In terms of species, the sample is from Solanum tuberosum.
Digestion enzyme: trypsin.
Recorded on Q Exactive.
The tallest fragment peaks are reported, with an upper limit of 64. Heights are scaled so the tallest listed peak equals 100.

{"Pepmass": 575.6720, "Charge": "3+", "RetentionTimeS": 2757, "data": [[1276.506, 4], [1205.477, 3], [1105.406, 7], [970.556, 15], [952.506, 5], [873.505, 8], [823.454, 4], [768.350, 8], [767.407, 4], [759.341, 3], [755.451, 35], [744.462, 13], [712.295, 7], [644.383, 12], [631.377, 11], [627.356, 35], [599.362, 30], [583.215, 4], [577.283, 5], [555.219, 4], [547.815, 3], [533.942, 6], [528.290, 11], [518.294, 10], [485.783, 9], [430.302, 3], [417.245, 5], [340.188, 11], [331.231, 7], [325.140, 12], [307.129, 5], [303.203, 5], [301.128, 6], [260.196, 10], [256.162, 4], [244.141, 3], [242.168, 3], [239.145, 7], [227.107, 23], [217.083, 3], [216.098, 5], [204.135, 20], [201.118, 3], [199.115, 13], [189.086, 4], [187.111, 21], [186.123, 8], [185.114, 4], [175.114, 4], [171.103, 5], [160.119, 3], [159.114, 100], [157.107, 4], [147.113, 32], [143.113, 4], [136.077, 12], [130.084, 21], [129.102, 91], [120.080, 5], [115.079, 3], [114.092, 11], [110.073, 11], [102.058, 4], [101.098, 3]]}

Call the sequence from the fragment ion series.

The 3+ precursor at m/z 575.6720 corresponds to a neutral mass of 1723.994 Da.

y series, reading in from the C-terminus, initial value water plus a proton (19.018):
y1 147.113: +128.095 = K
y2 204.135: +57.022 = G
y3 303.203: +99.068 = V
y4 417.245: +114.042 = N
y5 518.294: +101.049 = T
y6 631.377: +113.083 = L/I
y7 744.462: +113.085 = L/I
y8 873.505: +129.043 = E
y9 970.556: +97.051 = P
Taking the last y ion from MH+ leaves 754.45 = a gap that this step does not resolve

b ladder from the N-terminus, baseline proton = 1.007:
b ion 528.290: +527.283 = a gap that this step does not resolve
b ion 627.356: +99.066 = V
b ion 755.451: +128.095 = K

What the steps support is (527.283 Da)VKPELLTNVGK; they leave the rest open. L = Leu or Ile.

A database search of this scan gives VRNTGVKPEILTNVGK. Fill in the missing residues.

Gap 527.283 -> VRNTG (527.282)
Its calculated mass is 1723.994 Da, and the precursor gives 1723.994.

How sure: near certain, 99%
Peak labels:
147.113	y1
204.135	y2
303.203	y3
417.245	y4
518.294	y5
631.377	y6
744.462	y7
873.505	y8
970.556	y9
485.783	y9++
599.362	y11++
528.290	b5
627.356	b6
755.451	b7
547.815	b10++
129.102	y1-H2O
130.084	y1-NH3
186.123	y2-H2O
187.111	y2-NH3
120.080	b2-NH3++
340.188	int(PEI)